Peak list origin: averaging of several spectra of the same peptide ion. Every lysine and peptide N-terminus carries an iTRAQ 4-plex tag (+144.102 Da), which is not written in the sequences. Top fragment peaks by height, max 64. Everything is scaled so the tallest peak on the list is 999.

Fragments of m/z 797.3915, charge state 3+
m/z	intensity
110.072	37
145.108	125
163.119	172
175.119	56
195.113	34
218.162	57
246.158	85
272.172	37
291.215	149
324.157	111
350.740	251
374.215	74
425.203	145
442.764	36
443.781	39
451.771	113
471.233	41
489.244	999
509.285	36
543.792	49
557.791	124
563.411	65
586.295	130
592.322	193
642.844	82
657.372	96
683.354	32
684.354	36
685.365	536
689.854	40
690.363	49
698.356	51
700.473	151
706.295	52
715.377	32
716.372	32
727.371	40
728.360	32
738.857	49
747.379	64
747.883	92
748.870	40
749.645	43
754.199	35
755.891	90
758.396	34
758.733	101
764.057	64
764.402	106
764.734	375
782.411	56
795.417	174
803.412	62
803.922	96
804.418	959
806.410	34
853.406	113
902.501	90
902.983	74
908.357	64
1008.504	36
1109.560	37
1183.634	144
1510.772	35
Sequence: TQDPVPPETPS(ph)DSDHKK, probability 90%; or TQDPVPPETPSDS(ph)DHKK, probability 5%
The doubt is over which residue is modified.
Elemental formula: C91[13C]9H161N25[15N]3O37P
Calculated mass: 2389.1528 Da
Share of listed intensity explained: 74%
From protein: Mediator of RNA polymerase II transcription subunit 19 (Med19, Q8C1S0)
Species: Mus musculus
Residues the ladder does not order: P7-E8, P10-S11, S13-D14
Fragment ions for the first candidate:
imm H	110.072
tag ion	145.108
internal-PP	195.113
a1	218.162
b1	246.158
y1	291.215
internal-PPE	324.157
y3 2+	350.740
b2	374.215
internal-PPET	425.203
y5-H2O 2+	442.764
y5 2+	451.771
b3-H2O	471.233
b3	489.244
y6 2+	509.285
y7-H3PO4 2+	543.792
y2	563.411
b4	586.295
y8-H3PO4 2+	592.322
y9-H3PO4 2+	642.844
a5	657.372
b5	685.365
y3	700.473
y11-H3PO4 2+	755.891
b6-H2O	764.402
precursor-H3PO4 3+	764.734
b6	782.411
y12-H3PO4 2+	804.418
y12 2+	853.406
b8	1008.504
b9	1109.560
y8-H3PO4	1183.634
y11-H3PO4	1510.772

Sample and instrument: This one is from Mus musculus. These are HCD spectra.